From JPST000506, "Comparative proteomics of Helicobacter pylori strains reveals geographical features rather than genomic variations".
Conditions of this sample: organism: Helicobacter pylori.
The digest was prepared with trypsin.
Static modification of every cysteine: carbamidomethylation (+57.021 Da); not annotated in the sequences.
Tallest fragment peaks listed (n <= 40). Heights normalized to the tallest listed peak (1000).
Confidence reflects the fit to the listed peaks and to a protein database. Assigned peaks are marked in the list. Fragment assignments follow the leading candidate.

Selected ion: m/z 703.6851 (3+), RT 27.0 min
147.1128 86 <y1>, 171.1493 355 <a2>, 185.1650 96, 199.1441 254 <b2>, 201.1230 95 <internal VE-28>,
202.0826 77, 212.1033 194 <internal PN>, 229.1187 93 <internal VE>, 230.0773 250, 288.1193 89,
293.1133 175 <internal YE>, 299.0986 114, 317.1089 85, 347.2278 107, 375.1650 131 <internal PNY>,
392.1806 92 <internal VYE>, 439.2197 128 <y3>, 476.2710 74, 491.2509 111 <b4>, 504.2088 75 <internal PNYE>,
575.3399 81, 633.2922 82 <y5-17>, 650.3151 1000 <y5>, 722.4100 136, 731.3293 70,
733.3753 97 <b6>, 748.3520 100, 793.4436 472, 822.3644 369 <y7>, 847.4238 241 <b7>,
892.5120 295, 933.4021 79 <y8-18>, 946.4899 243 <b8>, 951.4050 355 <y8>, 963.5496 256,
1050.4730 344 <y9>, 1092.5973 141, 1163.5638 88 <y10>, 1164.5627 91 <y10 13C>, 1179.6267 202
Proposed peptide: VVYEIENVLVEGDPNYEK
Assignment confidence: 99%
Chemical formula: C95H145N21O33 | Mass error: +1.0 ppm | Matched intensity: 64% | Source protein: DNA-directed RNA polymerase subunit alpha (rpoA, P56001) | Residues: 186-203 | Organism: Helicobacter pylori | Neutral mass: 2108.033 Da | Stretches of unproven order: Y3-E4, I5-E6, G12-D13, P14-N15, Y16-E17